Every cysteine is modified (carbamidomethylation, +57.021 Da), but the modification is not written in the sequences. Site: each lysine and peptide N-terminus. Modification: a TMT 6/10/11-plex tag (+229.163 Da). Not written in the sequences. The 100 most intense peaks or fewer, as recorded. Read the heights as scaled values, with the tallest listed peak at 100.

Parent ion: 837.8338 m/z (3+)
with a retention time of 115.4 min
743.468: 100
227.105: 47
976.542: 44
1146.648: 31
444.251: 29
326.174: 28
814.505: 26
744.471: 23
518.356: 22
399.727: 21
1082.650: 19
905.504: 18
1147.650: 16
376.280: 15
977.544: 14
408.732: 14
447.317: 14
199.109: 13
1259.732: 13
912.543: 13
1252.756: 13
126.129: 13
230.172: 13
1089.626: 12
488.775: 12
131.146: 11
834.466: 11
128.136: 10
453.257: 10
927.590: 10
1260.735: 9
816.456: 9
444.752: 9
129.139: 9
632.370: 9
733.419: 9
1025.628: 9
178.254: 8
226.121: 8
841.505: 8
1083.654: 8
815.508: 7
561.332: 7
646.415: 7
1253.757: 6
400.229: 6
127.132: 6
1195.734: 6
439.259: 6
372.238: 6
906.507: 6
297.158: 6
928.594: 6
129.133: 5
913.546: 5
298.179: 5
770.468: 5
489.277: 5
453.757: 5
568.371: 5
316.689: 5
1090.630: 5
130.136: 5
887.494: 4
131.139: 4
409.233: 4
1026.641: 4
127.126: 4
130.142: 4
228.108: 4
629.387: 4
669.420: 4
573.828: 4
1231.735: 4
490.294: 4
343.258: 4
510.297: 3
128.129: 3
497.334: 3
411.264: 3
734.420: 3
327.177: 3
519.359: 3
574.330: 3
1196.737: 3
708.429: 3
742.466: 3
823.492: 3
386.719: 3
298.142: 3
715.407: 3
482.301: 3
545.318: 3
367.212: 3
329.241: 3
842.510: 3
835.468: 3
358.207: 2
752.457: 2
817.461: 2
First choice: LM(+15.99)AATTAALGLPEVLAPQAAK
Confidence: high
Next best: none
Precursor error: +9.9 ppm
Matched intensity: 82%
Bonds covered: 18 of 20
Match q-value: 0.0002
Neutral mass: 2510.480 Da
Peaks accounted for:
ion	m/z
y5	743.468
int. PE	227.105
b8	976.542
b10	1146.648
int. PEV	326.174
y6	814.505
y5 M+1	744.471
y3	518.356
b10-CH4SO	1082.650
b7	905.504
b10 M+1	1147.650
y1	376.280
b8 M+1	977.544
y2	447.317
int. PE-CO	199.109
b11	1259.732
b8-CH4SO	912.543
y10	1252.756
reporter ion	126.129
intact tag	230.172
b9	1089.626
reporter ion	131.146
b6	834.466
reporter ion	128.136
y7	927.590
b11 M+1	1260.735
b6-H2O	816.456
reporter ion	129.139
b4	632.370
b5	733.419
b9-CH4SO	1025.628
int. PQ	226.121
b7-CH4SO	841.505
b10-CH4SO M+1	1083.654
y6 M+1	815.508
b3	561.332
y4	646.415
y10 M+1	1253.757
reporter ion	127.132
b11-CH4SO	1195.734
int. LPEV	439.259
y5^2	372.238
b7 M+1	906.507
int. APQ	297.158
y7 M+1	928.594
reporter ion	129.133
b8-CH4SO M+1	913.546
b6-CH4SO	770.468
b4-CH4SO	568.371
b9 M+1	1090.630
reporter ion	130.136
b7-H2O	887.494
reporter ion	131.139
reporter ion	127.126
reporter ion	130.142
int. PE M+1	228.108
y4-NH3	629.387
b5-CH4SO	669.420
a11	1231.735
b2	490.294
b1	343.258
int. PEVLA	510.297
reporter ion	128.129
b3-CH4SO	497.334
b5 M+1	734.420
int. PEV M+1	327.177
y3 M+1	519.359
b11-CH4SO M+1	1196.737
b5-H2O	715.407
b7-CH4SO M+1	842.510
b6 M+1	835.468
b6-H2O M+1	817.461

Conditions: Species of origin: Desulfitobacterium hafniense DCB-2. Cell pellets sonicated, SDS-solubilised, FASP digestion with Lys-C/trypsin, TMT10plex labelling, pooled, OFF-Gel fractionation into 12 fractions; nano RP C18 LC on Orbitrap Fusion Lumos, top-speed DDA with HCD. The peptides come from proteins digested with trypsin. Fragment spectra were generated by HCD and measured on Orbitrap Fusion Lumos.